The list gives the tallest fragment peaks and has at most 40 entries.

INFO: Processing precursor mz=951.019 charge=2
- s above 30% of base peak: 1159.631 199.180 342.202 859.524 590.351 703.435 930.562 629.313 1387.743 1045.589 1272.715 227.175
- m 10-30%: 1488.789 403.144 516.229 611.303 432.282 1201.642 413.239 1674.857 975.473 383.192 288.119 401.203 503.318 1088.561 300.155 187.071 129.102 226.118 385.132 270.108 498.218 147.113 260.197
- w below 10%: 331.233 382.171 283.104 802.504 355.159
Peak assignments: 129.102 = y1-H2O, 147.113 = y1, 187.071 = internal DA, 199.180 = a2, 227.175 = b2, 260.197 = y2, 270.108 = internal DAT-H2O, 288.119 = internal DAT, 300.155 = internal IDA, 331.233 = y3, 342.202 = b3, 401.203 = internal IDAT, 403.144 = internal DATD, 413.239 = b4, 432.282 = y4, 503.318 = y5, 590.351 = y6, 611.303 = b6-H2O, 629.313 = b6, 703.435 = y7, 802.504 = y8, 859.524 = y9, 930.562 = y10, 1045.589 = y11, 1159.631 = y12, 1272.715 = y13, 1387.743 = y14, 1488.789 = y15, 1674.857 = y17
Candidates, best first: {"IIDATDINDAGVISATALK": 0.99}
Elemental formula: C82H141N21O30
Calculated mass: 1900.0153 Da
Bonds covered: 17 of 18

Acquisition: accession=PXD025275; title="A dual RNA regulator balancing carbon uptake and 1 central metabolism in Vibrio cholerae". The specimen is from Vibrio cholerae O1 biovar El Tor str. N16961. Conditions of this sample: material: cell lysate immunoprecipitate; genotype: wild type with empty vector control; treatment: anti-FLAG pull-down; medium: LB; time: mid-log phase. The protease here was trypsin. Which instrument and fragmentation? Q Exactive Plus and HCD.